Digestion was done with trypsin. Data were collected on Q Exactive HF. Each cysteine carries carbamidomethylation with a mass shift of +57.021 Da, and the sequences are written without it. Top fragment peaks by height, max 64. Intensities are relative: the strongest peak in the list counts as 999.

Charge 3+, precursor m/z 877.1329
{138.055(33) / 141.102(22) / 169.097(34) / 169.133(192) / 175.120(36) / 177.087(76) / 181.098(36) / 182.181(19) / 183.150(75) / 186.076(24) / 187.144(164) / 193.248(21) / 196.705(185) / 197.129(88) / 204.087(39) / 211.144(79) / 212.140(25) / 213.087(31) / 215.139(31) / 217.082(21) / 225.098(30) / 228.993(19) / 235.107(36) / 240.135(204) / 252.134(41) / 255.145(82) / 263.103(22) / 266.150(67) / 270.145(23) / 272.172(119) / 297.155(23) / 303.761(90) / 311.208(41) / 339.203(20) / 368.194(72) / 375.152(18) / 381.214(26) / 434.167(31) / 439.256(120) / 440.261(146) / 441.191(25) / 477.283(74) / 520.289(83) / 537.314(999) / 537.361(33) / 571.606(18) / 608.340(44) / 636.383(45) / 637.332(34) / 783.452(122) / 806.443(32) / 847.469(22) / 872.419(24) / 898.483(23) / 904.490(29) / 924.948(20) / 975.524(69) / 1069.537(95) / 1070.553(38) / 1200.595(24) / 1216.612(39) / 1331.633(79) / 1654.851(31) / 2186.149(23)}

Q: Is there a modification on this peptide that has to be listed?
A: Nope.

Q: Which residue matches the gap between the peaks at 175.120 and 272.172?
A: The residue mass of proline (P) is 97.053, which matches the gap of 97.052.

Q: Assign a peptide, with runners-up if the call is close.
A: AAPVPTAPAAGAPLLDFGNDFVPPAPR
Estimated confidence: very high
Close rivals: nothing close

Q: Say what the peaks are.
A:
int(AP-CO): 141.102
int(AP): 169.097
int(PV-CO): 169.133
y1: 175.120
int(PL-CO): 183.150
int(PV): 197.129
int(PL): 211.144
a3: 212.140
int(DF-CO): 235.107
b3: 240.135
int(PTA-H2O): 252.134
y2-NH3: 255.145
int(DF): 263.103
int(PPA): 266.150
int(PTA): 270.145
y2: 272.172
int(PAAG): 297.155
a4: 311.208
b4: 339.203
int(PAAGA): 368.194
int(DFGN): 434.167
int(PLLD): 439.256
y4: 440.261
y5-NH3: 520.289
y5: 537.314
b7: 608.340
y6: 636.383
y7: 783.452
b10: 847.469
y8: 898.483
b11: 904.490
b12: 975.524
y10: 1069.537
y11: 1216.612
y12: 1331.633
y15: 1654.851

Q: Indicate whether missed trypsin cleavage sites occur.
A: Zero missed sites.